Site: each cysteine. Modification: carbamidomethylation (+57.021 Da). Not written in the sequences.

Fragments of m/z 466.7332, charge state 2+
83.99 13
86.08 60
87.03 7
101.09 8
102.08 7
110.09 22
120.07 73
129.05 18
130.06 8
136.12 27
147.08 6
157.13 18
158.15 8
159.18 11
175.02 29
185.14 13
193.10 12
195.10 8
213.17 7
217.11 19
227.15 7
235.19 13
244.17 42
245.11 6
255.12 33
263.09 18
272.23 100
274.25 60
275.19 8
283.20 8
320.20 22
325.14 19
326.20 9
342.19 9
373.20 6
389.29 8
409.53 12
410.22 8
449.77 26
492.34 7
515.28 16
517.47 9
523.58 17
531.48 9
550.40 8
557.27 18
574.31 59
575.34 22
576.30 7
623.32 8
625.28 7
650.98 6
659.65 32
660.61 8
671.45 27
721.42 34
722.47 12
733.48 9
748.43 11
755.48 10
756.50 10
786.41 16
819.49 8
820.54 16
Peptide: NPFGQDVR (confident, 99%)
Calculated mass: 931.4512 Da
Share of listed intensity explained: 31%
Backbone bonds with an ion: 6 of 7
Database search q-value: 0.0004
Protein: Glycosylphosphatidylinositol anchor attachment protein 1 (TGME49_319300, S8GHZ6)
Taxon: Toxoplasma gondii
Measured neutral mass: 931.452 Da
Stretches of unproven order: N1-P2
Ion assignments: 175.02 = y(1) | 274.25 = y(2) | 389.29 = y(3) | 517.47 = y(4) | 574.31 = y(5) | 721.42 = y(6) | 157.13 = y(1)-H2O | 557.27 = y(5)-NH3 | 195.10 = b(2)-NH3 | 342.19 = b(3)-NH3 | 120.07 = imm(F) | 575.34 = y(5) 13C | 722.47 = y(6) 13C

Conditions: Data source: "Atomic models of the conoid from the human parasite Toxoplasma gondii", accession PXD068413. Species: Toxoplasma gondii. For digestion, trypsin was used. The mass spectrometer used for acquisition was Orbitrap Eclipse. Low-resolution MS/MS; allow 0.5 m/z on fragment masses.